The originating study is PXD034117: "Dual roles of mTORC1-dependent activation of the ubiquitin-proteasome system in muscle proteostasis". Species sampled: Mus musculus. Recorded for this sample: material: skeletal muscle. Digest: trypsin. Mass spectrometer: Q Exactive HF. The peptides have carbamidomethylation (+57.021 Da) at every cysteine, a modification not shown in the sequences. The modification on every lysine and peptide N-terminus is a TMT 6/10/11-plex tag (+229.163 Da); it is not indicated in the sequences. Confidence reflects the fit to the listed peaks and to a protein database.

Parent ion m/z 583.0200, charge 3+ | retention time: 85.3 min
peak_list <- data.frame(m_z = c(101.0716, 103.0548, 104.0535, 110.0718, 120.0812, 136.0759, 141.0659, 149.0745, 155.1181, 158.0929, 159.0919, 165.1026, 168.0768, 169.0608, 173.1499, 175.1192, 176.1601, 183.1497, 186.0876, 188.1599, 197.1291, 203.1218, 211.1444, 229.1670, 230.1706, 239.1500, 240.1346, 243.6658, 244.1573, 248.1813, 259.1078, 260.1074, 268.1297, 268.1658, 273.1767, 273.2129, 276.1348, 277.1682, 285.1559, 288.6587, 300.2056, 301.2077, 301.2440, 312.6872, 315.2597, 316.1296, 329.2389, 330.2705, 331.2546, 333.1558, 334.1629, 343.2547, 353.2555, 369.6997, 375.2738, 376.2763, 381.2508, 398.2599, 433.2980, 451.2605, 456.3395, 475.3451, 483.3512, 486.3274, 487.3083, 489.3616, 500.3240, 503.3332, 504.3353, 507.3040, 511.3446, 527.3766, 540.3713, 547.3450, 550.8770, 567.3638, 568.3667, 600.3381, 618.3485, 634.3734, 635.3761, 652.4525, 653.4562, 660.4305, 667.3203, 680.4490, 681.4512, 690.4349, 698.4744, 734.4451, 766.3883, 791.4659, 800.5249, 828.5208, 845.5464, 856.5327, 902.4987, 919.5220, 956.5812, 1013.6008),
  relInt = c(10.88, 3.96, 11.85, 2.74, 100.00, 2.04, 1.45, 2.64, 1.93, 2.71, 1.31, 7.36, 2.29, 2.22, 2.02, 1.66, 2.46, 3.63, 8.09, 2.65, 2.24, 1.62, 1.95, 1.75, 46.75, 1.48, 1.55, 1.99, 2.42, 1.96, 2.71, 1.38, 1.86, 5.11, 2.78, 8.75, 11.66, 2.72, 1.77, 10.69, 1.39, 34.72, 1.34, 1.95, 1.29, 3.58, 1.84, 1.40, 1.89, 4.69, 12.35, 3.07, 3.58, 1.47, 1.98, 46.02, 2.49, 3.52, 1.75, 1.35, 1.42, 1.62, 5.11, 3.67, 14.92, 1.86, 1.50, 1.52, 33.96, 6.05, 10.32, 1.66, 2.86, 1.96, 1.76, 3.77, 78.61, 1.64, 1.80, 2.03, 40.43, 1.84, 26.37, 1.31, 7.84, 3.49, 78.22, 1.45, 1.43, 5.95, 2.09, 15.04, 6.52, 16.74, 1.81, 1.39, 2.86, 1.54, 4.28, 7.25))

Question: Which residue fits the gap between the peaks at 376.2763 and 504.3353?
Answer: Observed 128.0590, residue mass 128.0586, matched to glutamine (Q).

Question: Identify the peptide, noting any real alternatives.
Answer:
  APLGLFQGVMQK (99%)

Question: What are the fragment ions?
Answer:
- 101.0716: immonium Q
- 104.0535: immonium M
- 120.0812: immonium F
- 158.0929: QG-CO internal
- 183.1497: PL-CO internal
- 186.0876: QG internal
- 211.1444: PL internal
- 230.1706: intact tag
- 244.1573: y2-NH3++
- 260.1074: MQ internal
- 268.1658: PLG internal
- 273.2129: a1+
- 276.1348: FQ internal
- 285.1559: QGV internal
- 301.2077: b1+
- 333.1558: FQG internal
- 376.2763: y1+
- 381.2508: PLGL internal
- 398.2599: b2+
- 483.3512: a3+
- 486.3274: y2-H2O+
- 487.3083: y2-NH3+
- 504.3353: y2+
- 511.3446: b3+
- 540.3713: a4+
- 568.3667: b4+
- 618.3485: y3-NH3+
- 635.3761: y3+
- 653.4562: a5+
- 681.4512: b5+
- 734.4451: y4+
- 791.4659: y5+
- 800.5249: a6+
- 828.5208: b6+
- 902.4987: y6-NH3+
- 919.5220: y6+
- 956.5812: b7+
- 1013.6008: b8+

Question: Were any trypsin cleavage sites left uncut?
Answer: None present.

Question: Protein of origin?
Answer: Ankyrin repeat and SOCS box protein 2 (Asb2, Q8K0L0), residues 81 to 92.

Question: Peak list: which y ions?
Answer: y1, y2, y3, y4, y5 and y6.

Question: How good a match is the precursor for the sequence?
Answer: Theory gives m/z 583.0162; the error is then +6.5 ppm.